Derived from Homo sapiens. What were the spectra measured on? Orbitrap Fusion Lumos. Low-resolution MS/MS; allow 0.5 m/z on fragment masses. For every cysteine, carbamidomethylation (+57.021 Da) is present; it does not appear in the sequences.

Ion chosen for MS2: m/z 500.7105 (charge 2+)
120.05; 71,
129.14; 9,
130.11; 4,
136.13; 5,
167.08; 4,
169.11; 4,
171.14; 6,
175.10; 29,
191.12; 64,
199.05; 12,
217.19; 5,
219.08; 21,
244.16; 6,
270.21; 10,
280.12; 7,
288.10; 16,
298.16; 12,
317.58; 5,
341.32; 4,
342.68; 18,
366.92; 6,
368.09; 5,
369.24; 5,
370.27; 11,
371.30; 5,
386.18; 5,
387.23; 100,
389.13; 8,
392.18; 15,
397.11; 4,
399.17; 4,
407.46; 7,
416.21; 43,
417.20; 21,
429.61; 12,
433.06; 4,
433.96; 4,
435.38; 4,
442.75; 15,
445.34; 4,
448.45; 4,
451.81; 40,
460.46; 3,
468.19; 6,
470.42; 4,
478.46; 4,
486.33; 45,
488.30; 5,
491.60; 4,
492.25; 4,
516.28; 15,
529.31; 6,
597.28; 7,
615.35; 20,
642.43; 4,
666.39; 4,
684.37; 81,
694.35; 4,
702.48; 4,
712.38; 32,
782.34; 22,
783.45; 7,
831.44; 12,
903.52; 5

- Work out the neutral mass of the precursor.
  The neutral mass is 999.406 Da, from (m/z − 1.00728) × 2.

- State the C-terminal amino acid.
  R, that is, arginine.

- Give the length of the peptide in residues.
  Number of residues: 8.

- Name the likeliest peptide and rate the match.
  AFS[Phospho]EVPDR
ID confidence: 99%
Not ruled out: none in contention

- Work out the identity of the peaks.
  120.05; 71 immonium F,
129.14; 9 unassigned,
130.11; 4 unassigned,
136.13; 5 unassigned,
167.08; 4 unassigned,
169.11; 4 unassigned,
171.14; 6 unassigned,
175.10; 29 y(1),
191.12; 64 a(2),
199.05; 12 unassigned,
217.19; 5 unassigned,
219.08; 21 b(2),
244.16; 6 unassigned,
270.21; 10 unassigned,
280.12; 7 unassigned,
288.10; 16 b(3)-98,
298.16; 12 unassigned,
317.58; 5 unassigned,
341.32; 4 unassigned,
342.68; 18 y(6)-98^2+,
366.92; 6 unassigned,
368.09; 5 unassigned,
369.24; 5 y(3)-18,
370.27; 11 y(3)-17,
371.30; 5 unassigned,
386.18; 5 b(3),
387.23; 100 y(3),
389.13; 8 unassigned,
392.18; 15 unassigned,
397.11; 4 unassigned,
399.17; 4 unassigned,
407.46; 7 unassigned,
416.21; 43 y(7)-98^2+,
417.20; 21 unassigned,
429.61; 12 unassigned,
433.06; 4 unassigned,
433.96; 4 unassigned,
435.38; 4 unassigned,
442.75; 15 unassigned,
445.34; 4 unassigned,
448.45; 4 unassigned,
451.81; 40 precursor-98^2+,
460.46; 3 unassigned,
468.19; 6 y(4)-18,
470.42; 4 unassigned,
478.46; 4 unassigned,
486.33; 45 y(4),
488.30; 5 unassigned,
491.60; 4 unassigned,
492.25; 4 unassigned,
516.28; 15 b(5)-98,
529.31; 6 unassigned,
597.28; 7 unassigned,
615.35; 20 y(5),
642.43; 4 unassigned,
666.39; 4 unassigned,
684.37; 81 y(6)-98,
694.35; 4 unassigned,
702.48; 4 unassigned,
712.38; 32 unassigned,
782.34; 22 y(6),
783.45; 7 y(6) isotope,
831.44; 12 y(7)-98,
903.52; 5 unassigned

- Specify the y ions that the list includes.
  y1, y3, y4, y5 and y6.

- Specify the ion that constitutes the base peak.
  At m/z 387.23: y(3), corresponding to the last 3 residues (PDR), charge 1+.

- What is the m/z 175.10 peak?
  At m/z 175.10 the ion is y(1), which denotes the last residue (R), charge 1+.